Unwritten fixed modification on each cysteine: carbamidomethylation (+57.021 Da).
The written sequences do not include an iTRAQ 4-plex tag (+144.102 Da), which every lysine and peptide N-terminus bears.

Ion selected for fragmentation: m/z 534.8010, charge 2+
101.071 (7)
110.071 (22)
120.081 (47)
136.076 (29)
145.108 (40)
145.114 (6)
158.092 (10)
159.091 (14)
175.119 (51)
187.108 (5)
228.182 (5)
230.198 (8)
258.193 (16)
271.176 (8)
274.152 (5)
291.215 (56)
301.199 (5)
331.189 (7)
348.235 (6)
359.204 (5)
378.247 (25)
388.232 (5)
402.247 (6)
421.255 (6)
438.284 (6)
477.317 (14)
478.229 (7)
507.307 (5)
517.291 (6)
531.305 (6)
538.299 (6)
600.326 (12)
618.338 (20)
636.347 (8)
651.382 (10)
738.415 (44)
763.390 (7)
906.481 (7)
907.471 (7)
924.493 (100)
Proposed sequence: WSLSYLR (0.99)
Chemical formula: C48[13C]3H77N12[15N]O12
Monoisotopic mass: 1067.5886 Da
Backbone bonds with an ion: 5 of 6
Neutral mass: 1067.587 Da
Order not fixed by the main ion series: Y5-L6
Matched peaks:
136.08: imm. Y
145.11: whole tag
158.09: y1-17
159.09: imm. W
175.12: y1
271.18: y2-17
331.19: b1
531.31: b3
538.30: y4
600.33: b4-18
618.34: b4
651.38: y5
738.42: y6
763.39: b5-18

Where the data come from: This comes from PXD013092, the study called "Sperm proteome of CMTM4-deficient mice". The origin of the sample is Mus musculus. Experimental condition: material: sperm; itraq mix: Cmtm4 knockout and wild type. Digest: trypsin. Data were collected on Q Exactive.